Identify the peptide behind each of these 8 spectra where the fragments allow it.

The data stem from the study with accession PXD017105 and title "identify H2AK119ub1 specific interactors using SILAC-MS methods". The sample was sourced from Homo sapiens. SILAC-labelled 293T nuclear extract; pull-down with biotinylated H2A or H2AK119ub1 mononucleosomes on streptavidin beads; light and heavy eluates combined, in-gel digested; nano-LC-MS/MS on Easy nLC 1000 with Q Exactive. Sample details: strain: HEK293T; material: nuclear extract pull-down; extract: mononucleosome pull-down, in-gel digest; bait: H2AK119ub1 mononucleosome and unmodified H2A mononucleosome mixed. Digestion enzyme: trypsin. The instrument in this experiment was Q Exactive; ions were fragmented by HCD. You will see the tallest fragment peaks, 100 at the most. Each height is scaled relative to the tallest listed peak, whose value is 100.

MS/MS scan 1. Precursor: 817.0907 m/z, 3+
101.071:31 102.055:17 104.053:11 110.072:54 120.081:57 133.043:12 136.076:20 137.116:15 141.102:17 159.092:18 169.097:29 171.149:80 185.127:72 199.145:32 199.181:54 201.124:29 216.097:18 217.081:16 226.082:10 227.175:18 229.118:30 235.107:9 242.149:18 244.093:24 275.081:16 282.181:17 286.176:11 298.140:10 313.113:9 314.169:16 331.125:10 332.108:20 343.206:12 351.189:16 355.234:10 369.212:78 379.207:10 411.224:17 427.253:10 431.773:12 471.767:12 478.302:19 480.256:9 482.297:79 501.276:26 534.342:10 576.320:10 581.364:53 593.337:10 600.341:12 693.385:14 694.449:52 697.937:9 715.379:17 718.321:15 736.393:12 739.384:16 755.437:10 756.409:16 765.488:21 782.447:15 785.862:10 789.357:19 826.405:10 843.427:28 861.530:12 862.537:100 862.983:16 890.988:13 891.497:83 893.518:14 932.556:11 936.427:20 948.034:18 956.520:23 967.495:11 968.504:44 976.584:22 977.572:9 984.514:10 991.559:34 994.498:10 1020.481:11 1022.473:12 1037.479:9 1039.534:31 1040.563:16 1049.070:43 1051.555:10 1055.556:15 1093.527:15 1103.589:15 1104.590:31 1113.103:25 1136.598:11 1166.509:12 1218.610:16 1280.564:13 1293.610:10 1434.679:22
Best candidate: QIHTLYLDNTNC[Carbamidomethyl]NPALVLPSR[Label:13C(6)15N(4)]
Certainty: 99%
Assigned peaks: 862.54 y8, 482.30 y4, 369.21 y3, 185.13 y1, 110.07 imm. H, 581.36 y5, 694.45 y6, 101.07 a1, 956.52 a8, 976.58 y9, 765.49 y7, 136.08 imm. Y, 242.15 b2, 282.18 y5-18(2+), 756.41 b6, 739.38 b6-17, 133.04 imm. C(cam), 431.77 y8(2+), 967.50 b8-17, 576.32 b5-17, 593.34 b5, 379.21 b3, 331.13 int(DNT), 984.51 b8, 480.26 b4, 313.11 int(DNT-18)

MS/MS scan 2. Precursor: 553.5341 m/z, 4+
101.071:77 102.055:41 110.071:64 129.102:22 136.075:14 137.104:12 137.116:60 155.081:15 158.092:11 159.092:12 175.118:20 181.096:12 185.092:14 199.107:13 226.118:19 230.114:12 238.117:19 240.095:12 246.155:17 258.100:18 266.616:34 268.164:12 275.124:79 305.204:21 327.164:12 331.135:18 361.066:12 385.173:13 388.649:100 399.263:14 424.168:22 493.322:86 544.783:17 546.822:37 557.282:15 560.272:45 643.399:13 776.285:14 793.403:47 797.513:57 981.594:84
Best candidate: HHQEEDAGPTQPSPAK[Label:13C(6)15N(2)]PQLK[Label:13C(6)15N(2)]
Certainty: 90%
Assigned peaks: 388.65 b6(2+), 493.32 y4, 981.59 y9, 275.12 b2, 101.07 imm. Q, 110.07 imm. H, 137.12 y1-18, 797.51 y7, 102.06 imm. E, 546.82 y10-17(2+), 266.62 b4(2+), 424.17 b7(2+), 305.20 int(PAK[Label:13C(6)15N(2)]), 226.12 int(QP), 331.14 b5(2+), 258.10 b4-17(2+), 155.08 int(GP), 399.26 y7(2+), 776.29 b6, 185.09 int(PS), 643.40 int(PAK[Label:13C(6)15N(2)]PQL), 199.11 int(PT), 385.17 b3-18, 181.10 int(PT-18), 327.16 int(PTQ), 230.11 int(TQ)

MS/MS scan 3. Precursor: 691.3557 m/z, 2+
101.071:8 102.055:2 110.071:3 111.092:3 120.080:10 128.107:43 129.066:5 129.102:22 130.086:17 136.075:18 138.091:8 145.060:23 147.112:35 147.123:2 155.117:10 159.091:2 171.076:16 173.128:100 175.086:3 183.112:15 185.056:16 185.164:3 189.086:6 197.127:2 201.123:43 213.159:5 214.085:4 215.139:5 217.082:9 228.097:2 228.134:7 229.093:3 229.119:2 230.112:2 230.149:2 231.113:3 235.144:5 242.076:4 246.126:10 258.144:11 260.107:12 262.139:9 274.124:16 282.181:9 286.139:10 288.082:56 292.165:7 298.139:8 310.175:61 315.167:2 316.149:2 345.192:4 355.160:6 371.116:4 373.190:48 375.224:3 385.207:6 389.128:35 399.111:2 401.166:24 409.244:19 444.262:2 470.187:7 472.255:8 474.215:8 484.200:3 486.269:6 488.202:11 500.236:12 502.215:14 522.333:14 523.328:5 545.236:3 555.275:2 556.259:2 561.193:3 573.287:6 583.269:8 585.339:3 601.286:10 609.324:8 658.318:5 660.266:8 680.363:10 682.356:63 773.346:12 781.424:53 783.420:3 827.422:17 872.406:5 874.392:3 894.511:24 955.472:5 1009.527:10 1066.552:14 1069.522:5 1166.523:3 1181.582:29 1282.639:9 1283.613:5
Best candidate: VTDD[Carbamidomethyl]LVC[Carbamidomethyl]LVYK
Certainty: 70%
Assigned peaks: 173.13 a2, 682.36 y5, 310.18 y2, 288.08 int(DD[Carbamidomethyl]), 781.42 y6, 373.19 int(LVC[Carbamidomethyl]), 201.12 b2, 389.13 int(TDD[Carbamidomethyl]), 147.11 y1, 1181.58 y9, 401.17 int(DD[Carbamidomethyl]L), 894.51 y7, 129.10 y1-18, 409.24 y3, 136.08 imm. Y, 130.09 y1-17, 183.11 b2-18, 1066.55 y8, 502.22 int(TDD[Carbamidomethyl]L), 522.33 y4, 260.11 int(VC[Carbamidomethyl]), 500.24 int(DD[Carbamidomethyl]LV), 488.20 b4, 258.14 int(D[Carbamidomethyl]L-28), 601.29 b5, 286.14 int(D[Carbamidomethyl]L), 1282.64 y10, 217.08 int(TD), 472.26 int(VC[Carbamidomethyl]LV), 298.14 b3-18, 583.27 b5-18, 292.17 y2-18, 470.19 b4-18, 573.29 a5, 189.09 int(TD-28), 486.27 int(LVC[Carbamidomethyl]L), 385.21 int(D[Carbamidomethyl]LV), 213.16 int(LV), 371.12 int(TDD[Carbamidomethyl]-18), 545.24 int(D[Carbamidomethyl]LVC[Carbamidomethyl]), 185.16 int(LV-28), 316.15 b3

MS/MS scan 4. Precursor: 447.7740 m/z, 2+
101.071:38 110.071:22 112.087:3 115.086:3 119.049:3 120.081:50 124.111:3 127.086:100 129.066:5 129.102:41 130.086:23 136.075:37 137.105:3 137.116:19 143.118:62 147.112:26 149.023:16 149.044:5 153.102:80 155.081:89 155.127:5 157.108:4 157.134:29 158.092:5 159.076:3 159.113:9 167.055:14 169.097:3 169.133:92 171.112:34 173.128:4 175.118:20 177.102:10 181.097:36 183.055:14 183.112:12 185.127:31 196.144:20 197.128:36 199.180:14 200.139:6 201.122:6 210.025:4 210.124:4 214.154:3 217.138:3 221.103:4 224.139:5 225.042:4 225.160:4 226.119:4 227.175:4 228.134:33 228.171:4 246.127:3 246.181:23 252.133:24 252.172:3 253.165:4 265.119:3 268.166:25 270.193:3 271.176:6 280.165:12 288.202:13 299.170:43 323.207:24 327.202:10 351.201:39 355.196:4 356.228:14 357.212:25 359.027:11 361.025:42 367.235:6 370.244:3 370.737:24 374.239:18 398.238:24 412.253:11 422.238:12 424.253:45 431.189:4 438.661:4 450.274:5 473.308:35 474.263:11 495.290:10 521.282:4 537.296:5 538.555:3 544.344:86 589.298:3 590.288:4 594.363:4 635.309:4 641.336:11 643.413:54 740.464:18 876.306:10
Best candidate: [Delta:H(2)C(2)]-AGPVAVQVK
Certainty: 85%
Assigned peaks: 127.09 a2, 155.08 b2, 544.34 y5, 643.41 y6, 299.17 int(AVQ), 129.10 y1-18, 351.20 b4, 101.07 imm. Q, 473.31 y4, 147.11 y1, 357.21 y3-17, 268.17 int(PVA), 398.24 int(VAVQ), 370.74 y7(2+), 252.13 b3, 323.21 a4, 130.09 y1-17, 246.18 y2, 740.46 y7, 374.24 y3, 356.23 y3-18, 422.24 b5, 327.20 int(VQV), 495.29 int(PVAVQ), 367.24 int(PVAV), 224.14 a3, 228.17 y2-18, 594.36 int(PVAVQV)

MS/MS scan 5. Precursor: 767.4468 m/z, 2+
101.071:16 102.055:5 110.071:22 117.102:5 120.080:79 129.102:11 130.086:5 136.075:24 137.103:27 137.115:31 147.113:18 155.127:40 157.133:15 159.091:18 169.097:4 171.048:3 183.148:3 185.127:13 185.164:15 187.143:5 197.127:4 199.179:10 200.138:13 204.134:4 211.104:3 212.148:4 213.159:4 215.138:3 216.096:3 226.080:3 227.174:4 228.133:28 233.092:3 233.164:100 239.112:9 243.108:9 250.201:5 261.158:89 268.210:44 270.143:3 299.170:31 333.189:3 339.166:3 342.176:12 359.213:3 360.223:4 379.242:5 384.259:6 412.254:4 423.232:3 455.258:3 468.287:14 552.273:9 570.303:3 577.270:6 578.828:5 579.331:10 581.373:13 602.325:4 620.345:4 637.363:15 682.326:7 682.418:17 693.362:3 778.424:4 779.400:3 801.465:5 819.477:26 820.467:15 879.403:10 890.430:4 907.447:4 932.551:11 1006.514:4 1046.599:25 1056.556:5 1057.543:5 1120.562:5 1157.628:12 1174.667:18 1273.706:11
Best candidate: FLVQNIHTLAELK[Label:13C(6)15N(2)]
Certainty: 99%
Assigned peaks: 233.16 a2, 261.16 b2, 120.08 imm. F, 268.21 y2, 155.13 y1, 137.12 y1-18, 228.13 int(VQ), 819.48 y7, 1046.60 y9, 110.07 imm. H, 1174.67 y10, 682.42 y6, 101.07 imm. Q, 157.13 int(LA-28), 637.36 y11(2+), 185.16 int(LV-28), 468.29 y4, 185.13 int(LA), 200.14 int(VQ-28), 581.37 y5, 1157.63 y10-17, 342.18 int(VQN), 1273.71 y11, 932.55 y8, 243.11 int(QN), 239.11 int(HT), 187.14 int(TL-28), 578.83 y10-18(2+), 801.47 y7-18, 379.24 y3-18, 102.06 imm. E, 250.20 y2-18, 602.33 b5, 213.16 int(LV), 197.13 int(TL-18), 360.22 b3, 455.26 int(LVQN), 423.23 int(HTLA), 215.14 int(TL)

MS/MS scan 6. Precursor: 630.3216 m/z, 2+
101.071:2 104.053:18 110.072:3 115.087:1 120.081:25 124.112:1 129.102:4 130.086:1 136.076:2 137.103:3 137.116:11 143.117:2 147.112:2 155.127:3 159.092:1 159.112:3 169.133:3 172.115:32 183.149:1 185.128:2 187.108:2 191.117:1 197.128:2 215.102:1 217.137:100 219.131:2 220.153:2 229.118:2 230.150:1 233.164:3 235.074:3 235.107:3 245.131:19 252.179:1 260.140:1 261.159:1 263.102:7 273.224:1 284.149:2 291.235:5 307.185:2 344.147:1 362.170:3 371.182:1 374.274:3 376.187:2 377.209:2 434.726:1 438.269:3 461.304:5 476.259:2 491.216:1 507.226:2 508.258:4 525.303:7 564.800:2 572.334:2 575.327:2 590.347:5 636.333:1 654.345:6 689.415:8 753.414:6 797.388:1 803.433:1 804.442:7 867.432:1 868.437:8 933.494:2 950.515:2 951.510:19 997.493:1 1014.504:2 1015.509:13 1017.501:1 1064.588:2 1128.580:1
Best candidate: MIFDVESM[Oxidation]K[Label:13C(6)15N(2)]K[Label:13C(6)15N(2)]
Certainty: 99%
Assigned peaks: 217.14 a2, 120.08 imm. F, 951.51 y8-64, 245.13 b2, 104.05 imm. M, 1015.51 y8, 137.12 y1-18, 868.44 y7, 689.42 y6-64, 525.30 y4, 263.10 int(FD), 804.44 y7-64, 753.41 y6, 654.35 y5, 461.30 y4-64, 291.24 y2, 590.35 y5-64, 508.26 y8(2+), 155.13 y1, 235.11 int(FD-28), 362.17 int(FDV), 233.16 int(IF-28), 374.27 y3-64, 235.07 int(SM[Oxidation]), 438.27 y3, 476.26 y8-64(2+), 229.12 int(VE), 284.15 int(M[Oxidation]K[Label:13C(6)15N(2)]), 376.19 int(IFD), 507.23 b4, 187.11 int(DV-28), 1064.59 y9-64, 564.80 y9(2+), 377.21 y6(2+), 491.22 int(FDVE), 215.10 int(DV), 636.33 y5-18, 371.18 int(SM[Oxidation]K[Label:13C(6)15N(2)]), 344.15 int(DVE), 997.49 y8-18, 434.73 y7(2+), 273.22 y2-18, 261.16 int(IF)

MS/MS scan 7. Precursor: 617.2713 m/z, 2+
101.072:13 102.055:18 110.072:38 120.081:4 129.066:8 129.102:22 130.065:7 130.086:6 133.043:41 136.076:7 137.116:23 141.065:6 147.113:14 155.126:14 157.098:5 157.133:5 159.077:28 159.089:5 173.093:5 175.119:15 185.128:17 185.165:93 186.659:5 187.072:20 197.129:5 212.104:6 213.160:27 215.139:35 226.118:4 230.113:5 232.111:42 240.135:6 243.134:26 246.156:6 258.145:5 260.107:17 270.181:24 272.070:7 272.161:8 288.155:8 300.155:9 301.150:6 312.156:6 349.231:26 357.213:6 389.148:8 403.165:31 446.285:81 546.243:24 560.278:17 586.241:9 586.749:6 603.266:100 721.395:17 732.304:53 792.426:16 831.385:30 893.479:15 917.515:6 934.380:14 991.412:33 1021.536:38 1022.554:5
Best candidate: none found

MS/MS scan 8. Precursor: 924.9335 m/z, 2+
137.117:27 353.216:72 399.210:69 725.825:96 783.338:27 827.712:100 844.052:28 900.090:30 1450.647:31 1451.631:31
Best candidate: K[Label:13C(6)15N(2)]FDPMGQQTC[Carbamidomethyl]SAHPAR[Label:13C(6)15N(4)]
Certainty: 60%
Assigned peaks: 725.83 y13(2+), 353.22 y3, 399.21 b3, 1450.65 y13, 783.34 y14(2+)